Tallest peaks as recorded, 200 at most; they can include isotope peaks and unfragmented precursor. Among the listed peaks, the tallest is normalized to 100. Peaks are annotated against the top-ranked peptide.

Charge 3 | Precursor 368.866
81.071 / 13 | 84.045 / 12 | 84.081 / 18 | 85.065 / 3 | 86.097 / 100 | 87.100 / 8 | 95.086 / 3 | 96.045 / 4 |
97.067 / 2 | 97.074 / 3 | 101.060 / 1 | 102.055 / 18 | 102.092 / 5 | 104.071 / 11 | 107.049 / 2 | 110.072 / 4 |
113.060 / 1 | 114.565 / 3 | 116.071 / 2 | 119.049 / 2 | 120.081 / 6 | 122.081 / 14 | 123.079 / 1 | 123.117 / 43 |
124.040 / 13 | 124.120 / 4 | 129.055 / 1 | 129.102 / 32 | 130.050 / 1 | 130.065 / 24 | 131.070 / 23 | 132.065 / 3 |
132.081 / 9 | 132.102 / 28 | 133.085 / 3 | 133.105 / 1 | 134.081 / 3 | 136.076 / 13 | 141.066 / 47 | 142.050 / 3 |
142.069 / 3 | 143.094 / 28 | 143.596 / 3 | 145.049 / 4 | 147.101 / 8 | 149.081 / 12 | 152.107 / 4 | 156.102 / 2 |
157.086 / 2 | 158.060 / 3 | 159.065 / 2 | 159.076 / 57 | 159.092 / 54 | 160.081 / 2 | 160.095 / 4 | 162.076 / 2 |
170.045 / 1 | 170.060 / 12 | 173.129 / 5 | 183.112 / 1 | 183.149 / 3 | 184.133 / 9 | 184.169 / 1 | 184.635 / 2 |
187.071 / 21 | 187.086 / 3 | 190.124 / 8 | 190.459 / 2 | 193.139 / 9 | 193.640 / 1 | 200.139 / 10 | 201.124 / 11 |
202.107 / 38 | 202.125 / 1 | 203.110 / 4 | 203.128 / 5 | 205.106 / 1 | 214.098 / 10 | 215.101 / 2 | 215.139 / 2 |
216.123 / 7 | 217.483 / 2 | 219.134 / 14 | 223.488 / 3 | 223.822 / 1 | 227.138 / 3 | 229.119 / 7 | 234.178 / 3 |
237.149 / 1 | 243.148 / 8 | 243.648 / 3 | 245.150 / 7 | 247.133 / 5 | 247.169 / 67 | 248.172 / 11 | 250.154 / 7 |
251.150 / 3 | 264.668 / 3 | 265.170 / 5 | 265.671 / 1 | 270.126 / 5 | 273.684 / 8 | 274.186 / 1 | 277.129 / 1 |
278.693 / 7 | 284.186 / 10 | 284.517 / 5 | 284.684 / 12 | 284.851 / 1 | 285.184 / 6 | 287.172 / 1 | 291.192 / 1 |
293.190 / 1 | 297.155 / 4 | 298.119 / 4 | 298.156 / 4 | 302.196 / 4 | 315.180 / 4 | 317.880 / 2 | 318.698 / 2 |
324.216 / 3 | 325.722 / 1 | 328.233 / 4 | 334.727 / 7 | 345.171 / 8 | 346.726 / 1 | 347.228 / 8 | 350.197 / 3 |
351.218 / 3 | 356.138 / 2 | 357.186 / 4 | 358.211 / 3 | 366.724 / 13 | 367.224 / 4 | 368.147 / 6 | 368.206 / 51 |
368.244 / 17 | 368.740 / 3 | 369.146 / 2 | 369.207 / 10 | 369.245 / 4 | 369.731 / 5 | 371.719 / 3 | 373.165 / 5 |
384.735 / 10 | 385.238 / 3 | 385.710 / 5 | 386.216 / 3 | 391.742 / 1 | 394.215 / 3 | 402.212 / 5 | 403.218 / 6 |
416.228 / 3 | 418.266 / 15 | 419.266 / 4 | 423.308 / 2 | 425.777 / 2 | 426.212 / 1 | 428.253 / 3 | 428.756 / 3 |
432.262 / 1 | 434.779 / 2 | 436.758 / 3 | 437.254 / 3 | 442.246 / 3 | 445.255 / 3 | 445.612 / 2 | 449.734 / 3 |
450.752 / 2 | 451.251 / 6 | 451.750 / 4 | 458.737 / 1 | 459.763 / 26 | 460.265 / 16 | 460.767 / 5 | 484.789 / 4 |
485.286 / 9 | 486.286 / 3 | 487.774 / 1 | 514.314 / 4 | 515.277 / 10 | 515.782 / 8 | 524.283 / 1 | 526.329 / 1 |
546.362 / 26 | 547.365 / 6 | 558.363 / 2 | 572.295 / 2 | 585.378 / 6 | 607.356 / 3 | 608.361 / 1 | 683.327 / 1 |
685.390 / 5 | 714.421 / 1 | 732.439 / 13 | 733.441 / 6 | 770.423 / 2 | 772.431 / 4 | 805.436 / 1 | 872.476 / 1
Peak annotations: y1 +L = 132.102, y2 +S = 219.134, y3 +K = 347.228, y4 +A = 418.266, y5 +K = 546.362, y5 2+ = 273.684, y6 +W = 732.439, y6 2+ = 366.724, y7 2+ +W = 459.763, y8 2+ +E = 524.283, b2 +GE = 187.071, y2-H2O = 201.124, y5-NH3 2+ = 265.170, y6-NH3 2+ = 358.211, y7-NH3 2+ = 451.251, y8-H2O 2+ = 515.277, a2 = 159.076, internal AKS = 287.172, internal KAK = 328.233, internal WKA = 386.216, internal WKAK = 514.314, internal WWKA = 572.295, imm. E-H2O = 84.045, imm. K-NH3 = 84.081, imm. L/I = 86.097, imm. E = 102.055, imm. W = 159.092, imm. L/I isotope = 87.100, y1 isotope = 133.105, a2 isotope = 160.081, imm. W isotope = 160.095, y2-H2O isotope = 202.125, y5-NH3 2+ isotope = 265.671, y5 2+ isotope = 274.186, y6 2+ isotope = 367.224, y4 isotope = 419.266, y7-NH3 2+ isotope = 451.750, y7 2+ isotope = 460.265, y7 2+ 2nd isotope = 460.767, y8-H2O 2+ isotope = 515.782, y5 isotope = 547.365, y6 isotope = 733.441
Candidate peptides:
1. GEWWKAKSL - 0.99
Mods: none
Chemical formula: C53H77N13O13
Monoisotopic mass: 1103.5764 Da
Intensity explained: 36%
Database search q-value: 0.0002
From protein: Tyrosine-protein kinase Lyn (LYN, P07948)
Taxon: Homo sapiens

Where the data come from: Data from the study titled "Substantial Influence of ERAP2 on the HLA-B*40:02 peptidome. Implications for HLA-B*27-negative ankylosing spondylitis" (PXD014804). The sample is from Homo sapiens. The sample: strain: HMy2.C1R transfected with HLA-B*40:02; material: B lymphoblastoid cells; extract: HLA class I-bound peptides (W6/32 immunoaffinity, acid elution). The samples were not digested with a protease. Setup: Q Exactive, HCD.